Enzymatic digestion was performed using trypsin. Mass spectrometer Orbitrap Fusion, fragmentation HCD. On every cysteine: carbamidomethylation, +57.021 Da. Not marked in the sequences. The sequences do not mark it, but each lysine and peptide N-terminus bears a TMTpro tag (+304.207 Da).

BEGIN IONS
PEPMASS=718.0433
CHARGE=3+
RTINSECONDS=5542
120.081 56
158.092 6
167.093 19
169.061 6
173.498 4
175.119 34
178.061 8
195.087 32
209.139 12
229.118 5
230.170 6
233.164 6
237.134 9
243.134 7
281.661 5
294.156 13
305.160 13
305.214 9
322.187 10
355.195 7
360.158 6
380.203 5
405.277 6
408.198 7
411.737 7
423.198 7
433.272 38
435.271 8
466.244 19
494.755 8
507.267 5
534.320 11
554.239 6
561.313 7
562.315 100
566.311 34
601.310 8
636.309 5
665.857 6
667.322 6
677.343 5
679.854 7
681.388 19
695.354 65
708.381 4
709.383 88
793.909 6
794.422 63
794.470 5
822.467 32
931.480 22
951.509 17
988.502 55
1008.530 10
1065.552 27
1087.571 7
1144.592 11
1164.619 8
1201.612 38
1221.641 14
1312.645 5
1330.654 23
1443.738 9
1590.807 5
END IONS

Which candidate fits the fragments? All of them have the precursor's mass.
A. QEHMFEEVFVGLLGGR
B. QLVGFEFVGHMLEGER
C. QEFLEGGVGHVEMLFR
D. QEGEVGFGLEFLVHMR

Option C, QEFLEGGVGHVEMLFR. Matched b and y ions: 4 for A, 2 for B, 28 for C and 7 for D.

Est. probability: 0.99
Peak labels: 120.081 (imm. F) | 158.092 (y1-NH3) | 167.093 (internal GH-CO) | 175.119 (y1) | 195.087 (internal GH) | 209.139 (internal HV-CO) | 229.118 (internal VE) | 237.134 (internal HV) | 243.134 (internal LE) | 294.156 (internal VGH) | 305.160 (y2-NH3) | 305.214 (intact tag) | 322.187 (y2) | 360.158 (internal VEM) | 405.277 (a1) | 423.198 (internal GHVE) | 433.272 (b1) | 435.271 (y3) | 466.244 (y7²⁺) | 494.755 (y8²⁺) | 534.320 (a2) | 562.315 (b2) | 566.311 (y4) | 601.310 (y11²⁺) | 677.343 (y5-H2O) | 679.854 (b10²⁺) | 681.388 (a3) | 695.354 (y5) | 709.383 (b3) | 793.909 (b12²⁺) | 794.422 (y6) | 794.470 (a4) | 822.467 (b4) | 931.480 (y7) | 951.509 (b5) | 988.502 (y8) | 1008.530 (b6) | 1065.552 (b7) | 1087.571 (y9) | 1144.592 (y10) | 1164.619 (b8) | 1201.612 (y11) | 1221.641 (b9) | 1312.645 (y12-H2O) | 1330.654 (y12) | 1443.738 (y13) | 1590.807 (y14)